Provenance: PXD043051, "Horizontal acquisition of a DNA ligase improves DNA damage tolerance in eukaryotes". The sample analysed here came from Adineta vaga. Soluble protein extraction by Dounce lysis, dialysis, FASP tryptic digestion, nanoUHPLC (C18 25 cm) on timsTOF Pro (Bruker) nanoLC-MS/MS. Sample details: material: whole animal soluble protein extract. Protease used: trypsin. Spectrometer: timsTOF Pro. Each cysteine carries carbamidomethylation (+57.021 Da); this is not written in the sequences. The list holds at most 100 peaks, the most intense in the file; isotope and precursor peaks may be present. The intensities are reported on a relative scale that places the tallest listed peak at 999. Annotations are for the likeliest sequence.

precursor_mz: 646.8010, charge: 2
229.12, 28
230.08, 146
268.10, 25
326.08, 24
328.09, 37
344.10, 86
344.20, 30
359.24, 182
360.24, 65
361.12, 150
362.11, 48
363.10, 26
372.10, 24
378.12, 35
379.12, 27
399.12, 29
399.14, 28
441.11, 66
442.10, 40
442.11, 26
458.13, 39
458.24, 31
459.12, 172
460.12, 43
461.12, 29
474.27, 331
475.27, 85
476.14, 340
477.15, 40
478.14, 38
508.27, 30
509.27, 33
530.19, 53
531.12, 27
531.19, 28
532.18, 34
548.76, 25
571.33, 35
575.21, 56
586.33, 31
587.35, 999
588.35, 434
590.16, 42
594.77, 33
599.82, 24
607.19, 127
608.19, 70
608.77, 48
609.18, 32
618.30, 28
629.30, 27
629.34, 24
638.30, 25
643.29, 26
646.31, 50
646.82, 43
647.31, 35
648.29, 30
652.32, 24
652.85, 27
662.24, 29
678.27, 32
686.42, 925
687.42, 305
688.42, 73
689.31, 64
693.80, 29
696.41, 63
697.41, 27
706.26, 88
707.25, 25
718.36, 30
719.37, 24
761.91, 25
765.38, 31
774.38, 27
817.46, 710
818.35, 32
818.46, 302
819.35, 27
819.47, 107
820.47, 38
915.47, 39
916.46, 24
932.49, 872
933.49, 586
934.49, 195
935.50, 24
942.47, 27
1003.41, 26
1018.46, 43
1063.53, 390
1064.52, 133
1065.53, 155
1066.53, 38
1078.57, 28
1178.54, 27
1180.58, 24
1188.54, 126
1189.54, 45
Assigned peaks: y3 +ALR 359.24, y4 +D 474.27, y5 +L 587.35, y6 +V 686.42, y7 +M 817.46, y8 +D 932.49, y9 +M 1063.53, y10 +D 1178.54, b2 +ND 230.08, b3 +M 361.12, b4 +D 476.14, b5 +M 607.19, b6 +V 706.26, y8-NH3 915.47, b3-NH3 344.10, b4-H2O 458.13, b4-NH3 459.12, b5-NH3 590.16, precursor-NH3++ 638.30, int LD 229.12, int MVL 344.20, b4-NH3 13C 460.12, y4 13C 475.27, y5 13C 588.35, b5 13C 608.19, y6 13C 687.42, y6 13C2 688.42, y7 13C 818.46, y7 13C2 819.47, y7 13C3 820.47, y8 13C 933.49, y8 13C2 934.49, y8 13C3 935.50
Ranking: {"NDMDMVLDALR": "very high, 99%"}
Modifications: none | Monoisotopic mass: 1291.5901 Da | Precursor error: -2.0 ppm | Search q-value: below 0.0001